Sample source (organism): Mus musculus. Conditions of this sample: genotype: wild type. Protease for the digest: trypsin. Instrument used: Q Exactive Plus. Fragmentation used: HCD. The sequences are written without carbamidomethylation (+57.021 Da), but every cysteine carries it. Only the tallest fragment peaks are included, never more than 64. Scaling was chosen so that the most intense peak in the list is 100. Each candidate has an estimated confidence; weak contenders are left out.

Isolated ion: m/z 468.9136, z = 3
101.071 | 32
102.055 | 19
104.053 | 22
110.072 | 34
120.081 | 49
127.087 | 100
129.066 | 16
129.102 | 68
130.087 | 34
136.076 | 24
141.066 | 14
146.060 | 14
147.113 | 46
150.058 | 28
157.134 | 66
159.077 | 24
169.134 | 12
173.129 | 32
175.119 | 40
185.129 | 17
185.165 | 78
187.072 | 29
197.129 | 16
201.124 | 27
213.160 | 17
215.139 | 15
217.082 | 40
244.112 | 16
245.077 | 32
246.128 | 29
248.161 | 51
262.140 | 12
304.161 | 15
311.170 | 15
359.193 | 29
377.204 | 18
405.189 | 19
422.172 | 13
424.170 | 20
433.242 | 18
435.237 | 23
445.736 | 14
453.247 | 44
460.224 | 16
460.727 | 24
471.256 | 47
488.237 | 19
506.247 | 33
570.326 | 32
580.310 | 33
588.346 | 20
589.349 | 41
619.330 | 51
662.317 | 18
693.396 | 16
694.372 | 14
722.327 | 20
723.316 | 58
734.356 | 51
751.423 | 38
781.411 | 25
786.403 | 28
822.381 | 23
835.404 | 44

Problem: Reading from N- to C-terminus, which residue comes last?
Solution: It is lysine (K).

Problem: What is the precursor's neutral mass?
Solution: Take the m/z, subtract 1.00728, multiply what remains by 3, and you get 1403.719 Da.

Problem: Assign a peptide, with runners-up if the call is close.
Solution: KGPSTVTDLEETK - almost certain, 99%

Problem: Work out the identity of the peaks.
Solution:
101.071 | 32 none
102.055 | 19 imm(E)
104.053 | 22 none
110.072 | 34 none
120.081 | 49 none
127.087 | 100 none
129.066 | 16 none
129.102 | 68 y1-H2O
130.087 | 34 y1-NH3
136.076 | 24 none
141.066 | 14 none
146.060 | 14 none
147.113 | 46 y1
150.058 | 28 none
157.134 | 66 none
159.077 | 24 none
169.134 | 12 none
173.129 | 32 none
175.119 | 40 none
185.129 | 17 none
185.165 | 78 none
187.072 | 29 none
197.129 | 16 none
201.124 | 27 none
213.160 | 17 none
215.139 | 15 none
217.082 | 40 none
244.112 | 16 none
245.077 | 32 none
246.128 | 29 none
248.161 | 51 y2
262.140 | 12 none
304.161 | 15 none
311.170 | 15 none
359.193 | 29 y3-H2O
377.204 | 18 y3
405.189 | 19 none
422.172 | 13 none
424.170 | 20 none
433.242 | 18 none
435.237 | 23 none
445.736 | 14 none
453.247 | 44 b5-H2O
460.224 | 16 none
460.727 | 24 none
471.256 | 47 b5
488.237 | 19 y4-H2O
506.247 | 33 y4
570.326 | 32 b6
580.310 | 33 none
588.346 | 20 none
589.349 | 41 none
619.330 | 51 y5
662.317 | 18 none
693.396 | 16 none
694.372 | 14 none
722.327 | 20 none
723.316 | 58 none
734.356 | 51 y6
751.423 | 38 none
781.411 | 25 none
786.403 | 28 b8
822.381 | 23 none
835.404 | 44 y7

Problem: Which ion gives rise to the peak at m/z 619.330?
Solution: m/z 619.330 is y5: the last 5 residues (LEETK), charge 1+.

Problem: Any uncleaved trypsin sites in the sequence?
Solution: 1; cleavage was missed after K1.